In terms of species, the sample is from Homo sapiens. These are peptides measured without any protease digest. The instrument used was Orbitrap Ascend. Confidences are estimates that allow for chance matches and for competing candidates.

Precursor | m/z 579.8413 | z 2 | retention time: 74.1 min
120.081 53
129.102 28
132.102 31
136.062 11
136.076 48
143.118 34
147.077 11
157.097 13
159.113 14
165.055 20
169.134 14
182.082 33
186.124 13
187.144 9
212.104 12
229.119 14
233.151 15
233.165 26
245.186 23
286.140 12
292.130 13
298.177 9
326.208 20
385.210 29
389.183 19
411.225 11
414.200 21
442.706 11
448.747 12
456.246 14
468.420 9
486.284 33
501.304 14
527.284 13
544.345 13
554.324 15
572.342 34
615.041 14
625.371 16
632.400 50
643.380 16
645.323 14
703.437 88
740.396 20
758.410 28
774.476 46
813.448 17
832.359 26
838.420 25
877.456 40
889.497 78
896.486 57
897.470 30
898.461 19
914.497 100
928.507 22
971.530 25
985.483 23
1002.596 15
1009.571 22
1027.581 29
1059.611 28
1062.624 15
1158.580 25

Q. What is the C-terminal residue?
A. Leucine or isoleucine, i.e. L/I.

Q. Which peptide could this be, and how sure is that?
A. VGLDAAGKTTIL (prob. 0.99)

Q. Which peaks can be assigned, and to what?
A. 129.10 a2, 132.10 y1, 157.10 b2, 186.12 GK internal, 229.12 LD internal, 245.19 y2, 286.14 GLD internal, 385.21 b4, 448.75 b10-18^2, 456.25 b5, 527.28 b6, 632.40 y6, 703.44 y7, 774.48 y8, 813.45 b9, 889.50 y9, 896.49 b10-18, 897.47 b10-17, 914.50 b10, 1009.57 b11-18, 1027.58 b11, 1059.61 y11